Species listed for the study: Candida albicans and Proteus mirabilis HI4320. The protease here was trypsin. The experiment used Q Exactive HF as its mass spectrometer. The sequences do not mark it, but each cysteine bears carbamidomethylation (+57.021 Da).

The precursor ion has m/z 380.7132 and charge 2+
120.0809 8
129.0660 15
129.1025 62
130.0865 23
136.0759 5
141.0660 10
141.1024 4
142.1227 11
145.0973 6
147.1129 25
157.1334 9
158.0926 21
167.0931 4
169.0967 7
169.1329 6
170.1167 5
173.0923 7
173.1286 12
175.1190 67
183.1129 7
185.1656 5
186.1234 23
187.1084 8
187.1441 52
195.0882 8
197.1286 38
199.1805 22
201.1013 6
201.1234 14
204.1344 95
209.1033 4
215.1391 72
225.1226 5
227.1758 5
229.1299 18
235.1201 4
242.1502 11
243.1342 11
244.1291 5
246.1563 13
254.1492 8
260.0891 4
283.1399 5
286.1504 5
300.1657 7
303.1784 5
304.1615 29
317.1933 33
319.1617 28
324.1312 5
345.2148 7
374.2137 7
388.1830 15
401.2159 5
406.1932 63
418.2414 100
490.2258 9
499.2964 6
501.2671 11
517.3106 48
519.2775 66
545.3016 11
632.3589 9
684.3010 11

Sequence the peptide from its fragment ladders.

Charge 2+ and m/z 380.7132 put the neutral mass of the precursor at 759.412 Da.

y series (read from the C-terminus; start 19.018, water plus a proton):
y1 147.1129: +128.0951 = K
y2 204.1344: +57.0215 = G
y3 319.1617: +115.0273 = D
y4 406.1932: +87.0315 = S
y5 519.2775: +113.0843 = L/I
y6 632.3589: +113.0814 = L/I
From the last y ion up to MH+: 128.06 = a gap consistent with Q, or A + G

From the N-terminus, the b series, with one proton (1.007) as its origin:
b ion 129.0660: +128.0587 = a gap consistent with Q, or A + G
b ion 242.1502: +113.0842 = L/I

Result: <gap 128.0587>LLSDGK, incomplete where a mass is shown. I and L are not distinguished.

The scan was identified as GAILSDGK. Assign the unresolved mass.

128.0587 Da is GA, whose residues add up to 128.059.
The whole peptide comes to 759.413 Da, against 759.412 measured.

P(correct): 99%
Marked peaks: y2 = 204.13 | y5 = 519.28 | y4 = 406.19 | y1-H2O = 129.10 | y3 = 319.16 | y1 = 147.11 | y1-NH3 = 130.09 | y2-H2O = 186.12 | b2 = 129.07 | y4-H2O = 388.18 | y5-H2O = 501.27 | b3 = 242.15 | y6 = 632.36 | y4-NH3^2+ = 195.09 | y2-NH3 = 187.11 | int. SDG = 260.09